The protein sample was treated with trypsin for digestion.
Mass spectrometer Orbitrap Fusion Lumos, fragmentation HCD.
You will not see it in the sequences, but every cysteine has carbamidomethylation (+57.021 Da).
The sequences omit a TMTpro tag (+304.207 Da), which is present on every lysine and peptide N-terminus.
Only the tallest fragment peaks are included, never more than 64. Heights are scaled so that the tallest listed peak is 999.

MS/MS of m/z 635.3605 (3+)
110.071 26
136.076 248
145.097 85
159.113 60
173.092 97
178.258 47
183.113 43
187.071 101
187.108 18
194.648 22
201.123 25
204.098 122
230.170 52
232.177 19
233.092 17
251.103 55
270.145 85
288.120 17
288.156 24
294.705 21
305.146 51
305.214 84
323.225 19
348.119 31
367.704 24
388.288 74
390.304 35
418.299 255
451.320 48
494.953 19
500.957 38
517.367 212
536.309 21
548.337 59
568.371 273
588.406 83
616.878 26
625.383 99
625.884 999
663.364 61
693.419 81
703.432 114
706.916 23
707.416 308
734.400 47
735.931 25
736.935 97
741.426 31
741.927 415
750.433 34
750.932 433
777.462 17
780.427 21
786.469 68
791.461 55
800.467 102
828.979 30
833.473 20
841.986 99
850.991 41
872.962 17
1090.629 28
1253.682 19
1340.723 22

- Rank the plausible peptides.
  - IVADKDYSVTAN, probability 99%

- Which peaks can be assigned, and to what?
  y2 at 204.098, y3 at 305.146, b1 at 418.299, b2 at 517.367, b3 at 588.406, b4 at 703.432, b5 2+ at 568.371, b6 2+ at 625.884, b7 2+ at 707.416, b8 2+ at 750.932, b9 2+ at 800.467, b10 2+ at 850.991, y2-NH3 at 187.071, y3-NH3 at 288.120, b6-H2O 2+ at 616.878, b8-H2O 2+ at 741.927, b9-H2O 2+ at 791.461, b10-H2O 2+ at 841.986, a1 at 390.304, int(TA-CO) at 145.097, int(SV-CO) at 159.113, int(TA) at 173.092, int(VT-H2O) at 183.113, int(SV) at 187.108, int(VT) at 201.123, int(YS-H2O) at 233.092, int(YS) at 251.103, int(SVT-H2O) at 270.145, int(SVT) at 288.156, int(DK) at 548.337, int(DKD) at 663.364, int(ADKD) at 734.400, Imm-Y at 136.076, tag ion at 305.214

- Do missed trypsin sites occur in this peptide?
  After K5; 1 in total.

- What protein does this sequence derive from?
  L-lactate dehydrogenase B chain (Ldhb, P16125), residues 78 to 89.

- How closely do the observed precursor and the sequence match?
  Computed m/z 635.3589, giving +2.6 ppm error.